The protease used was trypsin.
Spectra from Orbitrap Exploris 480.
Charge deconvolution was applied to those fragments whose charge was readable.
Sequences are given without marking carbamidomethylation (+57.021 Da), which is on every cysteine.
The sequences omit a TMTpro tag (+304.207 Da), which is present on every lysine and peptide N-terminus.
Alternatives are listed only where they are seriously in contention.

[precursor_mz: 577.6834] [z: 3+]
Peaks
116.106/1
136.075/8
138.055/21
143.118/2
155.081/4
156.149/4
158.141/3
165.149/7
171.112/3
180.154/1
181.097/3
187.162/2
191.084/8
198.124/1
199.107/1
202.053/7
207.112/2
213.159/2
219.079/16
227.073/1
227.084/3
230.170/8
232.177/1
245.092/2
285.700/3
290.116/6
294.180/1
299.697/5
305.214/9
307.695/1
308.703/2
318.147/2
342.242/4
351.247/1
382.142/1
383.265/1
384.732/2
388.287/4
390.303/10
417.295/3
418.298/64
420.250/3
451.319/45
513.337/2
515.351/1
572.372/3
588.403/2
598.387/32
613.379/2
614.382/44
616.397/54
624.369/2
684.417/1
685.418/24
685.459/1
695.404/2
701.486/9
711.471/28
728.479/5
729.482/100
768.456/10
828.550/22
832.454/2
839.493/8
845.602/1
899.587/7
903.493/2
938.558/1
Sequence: LPTLVAM[Oxidation]AYK (0.99)
Mods: oxidation on M7
Chemical formula: C68[13C]14H137N13[15N]4O20S
Monoisotopic mass: 1730.0298 Da
Measured neutral mass: 1730.028 Da
Order not fixed by the main ion series: none
Explained peaks:
mz,ion
136.075,immonium Y
143.118,internal VA-CO
171.112,internal VA
181.097,internal PT-H2O
191.084,internal AM[Oxidation]-CO
199.107,internal PT
213.159,internal LV
219.079,internal AM[Oxidation]
290.116,internal AM[Oxidation]A
305.214,tag ion
307.695,y2^2
318.147,internal VAM[Oxidation]
382.142,internal M[Oxidation]AY
390.303,a1
418.298,b1
451.319,y1
515.351,b2
588.403,a3
598.387,b3-H2O
614.382,y2
616.397,b3
685.418,y3
701.486,a4
711.471,b4-H2O
729.482,b4
768.456,y4-CH4SO
828.550,b5
832.454,y4
839.493,y5-CH4SO
899.587,b6
903.493,y5
938.558,y6-CH4SO